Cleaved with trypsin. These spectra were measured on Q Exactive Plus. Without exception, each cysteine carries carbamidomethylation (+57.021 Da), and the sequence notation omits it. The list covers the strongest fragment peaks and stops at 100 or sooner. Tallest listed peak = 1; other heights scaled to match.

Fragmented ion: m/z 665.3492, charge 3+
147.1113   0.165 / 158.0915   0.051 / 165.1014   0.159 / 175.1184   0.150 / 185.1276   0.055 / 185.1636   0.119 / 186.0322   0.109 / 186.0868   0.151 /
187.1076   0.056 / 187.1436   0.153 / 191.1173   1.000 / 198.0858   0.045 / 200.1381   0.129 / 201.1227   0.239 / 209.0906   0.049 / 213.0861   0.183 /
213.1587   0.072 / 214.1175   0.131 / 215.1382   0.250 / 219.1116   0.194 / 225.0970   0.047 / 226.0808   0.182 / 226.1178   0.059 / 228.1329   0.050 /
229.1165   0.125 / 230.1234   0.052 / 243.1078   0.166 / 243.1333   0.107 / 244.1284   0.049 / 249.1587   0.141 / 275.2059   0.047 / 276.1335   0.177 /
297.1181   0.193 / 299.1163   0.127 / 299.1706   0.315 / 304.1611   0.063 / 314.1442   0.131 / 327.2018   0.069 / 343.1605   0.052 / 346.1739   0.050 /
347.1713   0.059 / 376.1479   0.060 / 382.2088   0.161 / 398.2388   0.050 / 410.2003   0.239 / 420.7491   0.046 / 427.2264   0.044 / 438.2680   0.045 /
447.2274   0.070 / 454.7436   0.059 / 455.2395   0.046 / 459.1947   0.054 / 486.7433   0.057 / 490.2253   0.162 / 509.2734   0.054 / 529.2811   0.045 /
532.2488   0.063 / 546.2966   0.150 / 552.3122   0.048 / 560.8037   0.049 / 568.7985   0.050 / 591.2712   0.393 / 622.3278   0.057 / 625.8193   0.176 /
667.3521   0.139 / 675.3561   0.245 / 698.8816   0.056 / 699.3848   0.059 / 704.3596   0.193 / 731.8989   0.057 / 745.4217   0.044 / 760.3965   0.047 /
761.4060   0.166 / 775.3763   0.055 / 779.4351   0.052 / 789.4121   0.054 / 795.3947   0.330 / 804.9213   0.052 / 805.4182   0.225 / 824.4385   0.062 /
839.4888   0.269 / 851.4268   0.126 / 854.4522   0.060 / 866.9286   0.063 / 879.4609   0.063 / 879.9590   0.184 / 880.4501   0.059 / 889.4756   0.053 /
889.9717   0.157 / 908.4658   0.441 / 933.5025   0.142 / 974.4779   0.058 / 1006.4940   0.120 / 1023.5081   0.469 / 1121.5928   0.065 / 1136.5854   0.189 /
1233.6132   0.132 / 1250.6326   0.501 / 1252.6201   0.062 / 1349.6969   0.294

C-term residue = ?
K, lysine.

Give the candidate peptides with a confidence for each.
AFQNALVNLDIENNYKK, firm, 99%

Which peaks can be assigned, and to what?
m/z 191.1173: a2
m/z 1250.6326: y10
m/z 1023.5081: y8
m/z 795.3947: y6
m/z 299.1706: int. NAL
m/z 1349.6969: y11
m/z 675.3561: y11(2+)
m/z 219.1116: b2
m/z 1136.5854: y9
m/z 879.9590: y15-17(2+)
m/z 625.8193: y10(2+)
m/z 147.1113: y1
m/z 1233.6132: y10-17
m/z 314.1442: int. QNA
m/z 327.2018: int. LVN
m/z 532.2488: b5
m/z 879.4609: y15-18(2+)
m/z 824.4385: y14(2+)
m/z 454.7436: y7(2+)
m/z 347.1713: b3
m/z 731.8989: y12(2+)
m/z 343.1605: int. NLD
m/z 398.2388: int. NALV
m/z 568.7985: y9(2+)
m/z 552.3122: y4
m/z 275.2059: y2
m/z 438.2680: y3
m/z 427.2264: int. QNAL